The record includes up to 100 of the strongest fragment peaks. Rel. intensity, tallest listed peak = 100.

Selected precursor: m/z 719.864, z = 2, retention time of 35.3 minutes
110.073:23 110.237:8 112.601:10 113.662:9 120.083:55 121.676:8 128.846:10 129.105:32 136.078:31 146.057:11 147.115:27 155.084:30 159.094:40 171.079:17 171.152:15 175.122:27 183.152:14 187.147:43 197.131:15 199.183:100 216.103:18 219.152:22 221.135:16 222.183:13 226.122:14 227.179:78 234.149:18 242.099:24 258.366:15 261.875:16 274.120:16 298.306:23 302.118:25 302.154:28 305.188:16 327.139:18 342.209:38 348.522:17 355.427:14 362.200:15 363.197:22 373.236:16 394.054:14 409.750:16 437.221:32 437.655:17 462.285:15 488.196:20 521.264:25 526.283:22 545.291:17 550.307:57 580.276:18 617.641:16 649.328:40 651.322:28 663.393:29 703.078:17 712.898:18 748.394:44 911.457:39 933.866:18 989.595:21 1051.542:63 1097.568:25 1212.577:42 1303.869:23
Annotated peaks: {"147.115": "y(1)", "363.197": "y(3)", "649.328": "y(6)", "748.394": "y(7)", "911.457": "y(8)", "1212.577": "y(10)", "227.179": "b(2)", "342.209": "b(3)", "129.105": "y(1)-H2O", "199.183": "a(2)", "136.078": "Imm-Y", "159.094": "Imm-W"}
Candidates:
#1 ILDWYVANTDTK	90%
Formula: C66H99N15O21 | Calculated mass: 1437.7140 Da | Explained intensity: 32% | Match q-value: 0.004 | Source protein: Probable transaldolase (Taldo, Q9W1G0) | Residues: 193-204

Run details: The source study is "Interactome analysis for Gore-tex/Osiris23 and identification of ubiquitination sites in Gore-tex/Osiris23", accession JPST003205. The sample was sourced from Drosophila melanogaster. Proteolytic enzyme: trypsin.